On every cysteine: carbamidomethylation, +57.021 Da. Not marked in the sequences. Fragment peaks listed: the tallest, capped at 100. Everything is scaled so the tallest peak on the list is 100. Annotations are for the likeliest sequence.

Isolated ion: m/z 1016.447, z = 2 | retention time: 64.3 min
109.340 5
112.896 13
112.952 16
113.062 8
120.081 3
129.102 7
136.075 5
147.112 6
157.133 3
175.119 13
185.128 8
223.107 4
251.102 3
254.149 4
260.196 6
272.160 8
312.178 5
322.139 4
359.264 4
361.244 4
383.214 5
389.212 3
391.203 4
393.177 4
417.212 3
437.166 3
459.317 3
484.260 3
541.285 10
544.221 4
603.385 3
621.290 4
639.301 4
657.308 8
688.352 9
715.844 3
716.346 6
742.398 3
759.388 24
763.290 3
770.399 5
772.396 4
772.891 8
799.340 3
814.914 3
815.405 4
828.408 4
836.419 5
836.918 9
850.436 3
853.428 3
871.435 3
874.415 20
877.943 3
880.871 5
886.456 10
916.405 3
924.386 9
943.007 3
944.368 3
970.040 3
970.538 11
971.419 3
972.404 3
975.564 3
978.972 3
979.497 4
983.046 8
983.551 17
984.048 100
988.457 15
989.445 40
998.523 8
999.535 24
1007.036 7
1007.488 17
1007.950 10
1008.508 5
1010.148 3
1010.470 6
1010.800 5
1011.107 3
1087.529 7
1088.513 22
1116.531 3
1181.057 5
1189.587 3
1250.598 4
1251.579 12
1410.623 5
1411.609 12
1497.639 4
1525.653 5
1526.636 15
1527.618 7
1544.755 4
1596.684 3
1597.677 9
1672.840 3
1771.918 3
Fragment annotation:
  175.119 y1+
  312.178 y2+
  383.214 y3+
  484.260 y4+
  541.285 y5+
  688.352 y6+
  759.388 y7+
  874.415 y8+
  989.445 y9+
  1088.513 y10+
  1251.579 y11+
  1411.609 y12+
  1526.636 y13+
  1597.677 y14+
  799.340 y14++
  880.871 y15++
  924.386 y16++
  185.128 b2+
  272.160 b3+
  621.290 b6+
  254.149 b3-H2O+
  417.212 b4-H2O+
  157.133 a2+
  322.139 int ASY
  393.177 int ASYA
  437.166 int SYAD
  120.081 Imm-F
  136.075 Imm-Y
Candidates, best first:
1. LASYADCYVN(deam)DAFGTAHR (very high, 98%)
Modified residues: deamidation on N10
Molecular formula: C88H126N24O30S
Theoretical neutral mass: 2030.8792 Da
Matched intensity: 34%
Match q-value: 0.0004
Neutral mass: 2030.879 Da
Order not shown by the fragments: L1-A2

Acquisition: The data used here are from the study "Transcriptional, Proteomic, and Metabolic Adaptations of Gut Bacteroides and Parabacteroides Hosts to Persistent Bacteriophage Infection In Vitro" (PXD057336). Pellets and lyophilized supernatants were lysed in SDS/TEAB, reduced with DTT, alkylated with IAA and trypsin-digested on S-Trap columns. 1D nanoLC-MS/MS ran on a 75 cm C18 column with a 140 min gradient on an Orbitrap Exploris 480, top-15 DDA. Proteins were digested with trypsin. MS instrument: Orbitrap Exploris 480 | fragmentation: HCD.